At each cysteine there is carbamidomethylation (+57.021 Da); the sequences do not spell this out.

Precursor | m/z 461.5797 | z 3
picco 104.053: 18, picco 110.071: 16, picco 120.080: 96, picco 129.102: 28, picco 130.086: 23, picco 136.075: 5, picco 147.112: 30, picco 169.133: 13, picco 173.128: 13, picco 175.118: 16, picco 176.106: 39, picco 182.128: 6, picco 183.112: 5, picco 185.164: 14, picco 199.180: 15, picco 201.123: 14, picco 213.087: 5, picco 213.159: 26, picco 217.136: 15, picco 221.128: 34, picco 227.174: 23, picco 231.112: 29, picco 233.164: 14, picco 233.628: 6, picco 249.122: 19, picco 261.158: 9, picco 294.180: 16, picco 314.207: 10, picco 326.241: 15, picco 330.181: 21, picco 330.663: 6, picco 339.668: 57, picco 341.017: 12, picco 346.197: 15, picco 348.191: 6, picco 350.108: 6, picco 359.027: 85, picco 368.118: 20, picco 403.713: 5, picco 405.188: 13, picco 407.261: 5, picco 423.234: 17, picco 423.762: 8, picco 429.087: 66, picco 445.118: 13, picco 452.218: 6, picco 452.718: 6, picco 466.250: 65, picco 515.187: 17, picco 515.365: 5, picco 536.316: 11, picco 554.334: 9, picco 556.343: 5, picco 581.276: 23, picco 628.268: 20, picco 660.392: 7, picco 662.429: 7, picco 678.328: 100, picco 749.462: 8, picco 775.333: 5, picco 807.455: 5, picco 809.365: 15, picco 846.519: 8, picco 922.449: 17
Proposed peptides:
#1 FTVLLMPN[Deamidated]GPHR (prob. 99%)
PTMs: deamidation on N8
Elemental formula: C63H99N17O16S
Mass error: -0.3 ppm
Cleavages seen: 8 of 11
Ion assignments:
104.053 → imm M
110.071 → imm H
120.080 → imm F
173.128 → TV-28 internal
175.118 → y1
183.112 → TV-18 internal
185.164 → VL-28 internal
199.180 → LL-28 internal
201.123 → TV internal
213.087 → PN[Deamidated] internal
213.159 → VL internal
221.128 → a2
227.174 → LL internal
231.112 → b2-18
233.628 → y4^2
249.122 → b2
314.207 → TVL internal
326.241 → VLL internal
330.181 → b3-18
339.668 → y6^2
348.191 → b3
405.188 → y7^2
466.250 → y4
556.343 → b5-18
581.276 → y5
678.328 → y6
809.365 → y7
922.449 → y8

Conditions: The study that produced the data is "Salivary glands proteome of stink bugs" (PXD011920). Salivary glands of four mature females per species dissected, sonicated in extraction buffer, centrifuged; reduced, alkylated, 2D Clean-Up Kit, in-solution trypsin digestion; nanoLC-ESI Q Exactive Plus, positive mode. Sample details: material: salivary glands (mature females); extract: soluble protein, trypsin digest. Protease used: trypsin. Instrument | Q Exactive Plus.